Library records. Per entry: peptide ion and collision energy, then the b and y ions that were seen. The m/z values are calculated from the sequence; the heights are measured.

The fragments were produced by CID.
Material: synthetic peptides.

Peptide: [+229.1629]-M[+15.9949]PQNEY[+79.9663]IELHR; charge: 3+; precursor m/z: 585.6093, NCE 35
mass=175.119 intensity=15.0 annotation=y1
mass=213.135 intensity=3.0 annotation=y3^2
mass=277.656 intensity=3.0 annotation=y4^2
mass=312.178 intensity=30.0 annotation=y2
mass=334.198 intensity=22.0 annotation=y5^2
mass=377.206 intensity=63.0 annotation=b1
mass=425.262 intensity=47.0 annotation=y3
mass=455.713 intensity=26.0 annotation=y6^2
mass=474.258 intensity=6.0 annotation=b2
mass=520.234 intensity=34.0 annotation=y7^2
mass=554.305 intensity=100.0 annotation=y4
mass=577.255 intensity=38.0 annotation=y8^2
mass=602.317 intensity=57.0 annotation=b3
mass=667.389 intensity=71.0 annotation=y5
mass=689.811 intensity=22.0 annotation=y10^2
mass=716.360 intensity=30.0 annotation=b4
mass=790.854 intensity=20.0 annotation=b10^2
mass=845.402 intensity=31.0 annotation=b5
mass=910.418 intensity=56.0 annotation=y6
mass=1039.461 intensity=9.0 annotation=y7
mass=1088.432 intensity=20.0 annotation=b6
mass=1153.504 intensity=8.0 annotation=y8
mass=1201.516 intensity=3.0 annotation=b7
mass=1330.559 intensity=3.0 annotation=b8
mass=1443.643 intensity=3.0 annotation=b9

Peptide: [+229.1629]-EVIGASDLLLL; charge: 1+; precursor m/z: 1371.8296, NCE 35
mass=571.365 intensity=2.0 annotation=b3
mass=586.381 intensity=2.0 annotation=y5
mass=699.424 intensity=3.0 annotation=b5
mass=786.456 intensity=3.0 annotation=b6
mass=901.483 intensity=14.0 annotation=b7
mass=1013.624 intensity=4.0 annotation=y10
mass=1014.567 intensity=21.0 annotation=b8
mass=1127.651 intensity=62.0 annotation=b9
mass=1240.735 intensity=100.0 annotation=b10

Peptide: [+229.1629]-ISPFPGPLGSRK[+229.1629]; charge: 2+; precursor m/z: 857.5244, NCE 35
mass=343.254 intensity=41.0 annotation=b1
mass=376.276 intensity=24.0 annotation=y1
mass=430.286 intensity=46.0 annotation=b2
mass=443.787 intensity=2.0 annotation=y6^2
mass=520.824 intensity=21.0 annotation=y8^2
mass=527.339 intensity=2.0 annotation=b3
mass=532.377 intensity=1.0 annotation=y2
mass=594.359 intensity=8.0 annotation=y9^2
mass=619.409 intensity=3.0 annotation=y3
mass=642.885 intensity=40.0 annotation=y10^2
mass=669.890 intensity=15.0 annotation=b11^2
mass=674.407 intensity=44.0 annotation=b4
mass=676.430 intensity=15.0 annotation=y4
mass=686.401 intensity=72.0 annotation=y11^2
mass=771.460 intensity=7.0 annotation=b5
mass=789.514 intensity=3.0 annotation=y5
mass=828.482 intensity=20.0 annotation=b6
mass=886.567 intensity=10.0 annotation=y6
mass=943.589 intensity=10.0 annotation=y7
mass=1038.619 intensity=6.0 annotation=b8
mass=1040.641 intensity=77.0 annotation=y8
mass=1095.640 intensity=4.0 annotation=b9
mass=1182.672 intensity=3.0 annotation=b10
mass=1187.710 intensity=9.0 annotation=y9
mass=1284.763 intensity=100.0 annotation=y10
mass=1338.773 intensity=19.0 annotation=b11
mass=1371.795 intensity=88.0 annotation=y11

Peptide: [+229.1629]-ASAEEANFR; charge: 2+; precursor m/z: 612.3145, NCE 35
mass=175.119 intensity=4.0 annotation=y1
mass=301.207 intensity=19.0 annotation=b1
mass=322.187 intensity=9.0 annotation=y2
mass=388.239 intensity=14.0 annotation=b2
mass=418.698 intensity=9.0 annotation=y7^2
mass=436.230 intensity=3.0 annotation=y3
mass=459.276 intensity=16.0 annotation=b3
mass=507.267 intensity=81.0 annotation=y4
mass=588.319 intensity=67.0 annotation=b4
mass=636.310 intensity=42.0 annotation=y5
mass=717.362 intensity=100.0 annotation=b5
mass=765.353 intensity=12.0 annotation=y6
mass=788.399 intensity=32.0 annotation=b6
mass=836.390 intensity=13.0 annotation=y7
mass=902.442 intensity=54.0 annotation=b7
mass=923.422 intensity=43.0 annotation=y8
mass=1049.510 intensity=19.0 annotation=b8

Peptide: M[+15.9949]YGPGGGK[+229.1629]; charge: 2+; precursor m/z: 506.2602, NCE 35
mass=274.174 intensity=4.0 annotation=y4^2
mass=311.106 intensity=53.0 annotation=b2
mass=322.700 intensity=13.0 annotation=y5^2
mass=351.211 intensity=64.0 annotation=y6^2
mass=368.127 intensity=50.0 annotation=b3
mass=376.276 intensity=40.0 annotation=y1
mass=432.742 intensity=22.0 annotation=y7^2
mass=433.297 intensity=34.0 annotation=y2
mass=465.180 intensity=27.0 annotation=b4
mass=490.319 intensity=78.0 annotation=y3
mass=522.202 intensity=7.0 annotation=b5
mass=547.340 intensity=13.0 annotation=y4
mass=579.223 intensity=8.0 annotation=b6
mass=636.245 intensity=21.0 annotation=b7
mass=644.393 intensity=100.0 annotation=y5
mass=701.414 intensity=68.0 annotation=y6
mass=864.478 intensity=10.0 annotation=y7